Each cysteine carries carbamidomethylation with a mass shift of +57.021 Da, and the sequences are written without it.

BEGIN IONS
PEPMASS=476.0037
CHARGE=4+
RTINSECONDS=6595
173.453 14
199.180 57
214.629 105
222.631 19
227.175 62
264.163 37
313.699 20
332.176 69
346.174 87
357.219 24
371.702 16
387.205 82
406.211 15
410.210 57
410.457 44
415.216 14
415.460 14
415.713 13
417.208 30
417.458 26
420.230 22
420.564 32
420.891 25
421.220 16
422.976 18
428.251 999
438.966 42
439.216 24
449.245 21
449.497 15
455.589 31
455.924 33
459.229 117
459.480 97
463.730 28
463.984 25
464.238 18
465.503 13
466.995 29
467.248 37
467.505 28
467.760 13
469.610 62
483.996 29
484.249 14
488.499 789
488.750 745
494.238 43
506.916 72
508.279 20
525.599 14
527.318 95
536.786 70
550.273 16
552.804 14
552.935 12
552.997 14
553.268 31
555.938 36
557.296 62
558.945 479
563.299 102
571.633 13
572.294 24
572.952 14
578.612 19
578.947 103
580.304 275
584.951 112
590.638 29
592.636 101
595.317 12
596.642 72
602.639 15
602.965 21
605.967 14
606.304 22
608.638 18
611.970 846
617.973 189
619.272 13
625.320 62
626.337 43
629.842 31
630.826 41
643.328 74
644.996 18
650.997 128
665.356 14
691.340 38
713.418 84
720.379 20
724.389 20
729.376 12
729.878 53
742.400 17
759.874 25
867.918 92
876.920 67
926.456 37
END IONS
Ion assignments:
508.279	y7++
536.786	y8++
580.304	y9++
387.205	y9+++
629.842	y10++
420.230	y10+++
665.356	y11++
729.878	y12++
558.945	y14+++
596.642	y15+++
227.175	b2+
572.294	b5+
643.328	b6+
742.400	b7+
625.320	b6-H2O+
724.389	b7-H2O+
199.180	a2+
420.564	y10+++ 13C
Rank 1: ILTDEAVSGWKFEIHR
How sure: secure, 99%
Runners-up: nothing close
Monoisotopic mass: 1899.9843 Da
Bonds covered: 8 of 15
Protein: Ubiquitin carboxyl-terminal hydrolase 9X (Usp9x, P70398)
Residues whose order the peaks leave open: T3-D4, W10-R16

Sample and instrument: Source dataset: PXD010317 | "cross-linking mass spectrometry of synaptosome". This one is from Mus musculus. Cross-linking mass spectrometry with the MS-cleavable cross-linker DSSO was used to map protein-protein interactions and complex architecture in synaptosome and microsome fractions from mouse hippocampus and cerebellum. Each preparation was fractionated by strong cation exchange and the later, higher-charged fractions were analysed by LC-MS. Sample details: run type: fraction series; strain: C57BL/6; material: hippocampus; extract: synaptosome fraction; treatment: DSSO cross-linking; fraction: SCX fraction 19. Digestion was done with trypsin. Recorded with CID fragmentation (instrument: LTQ Orbitrap Elite).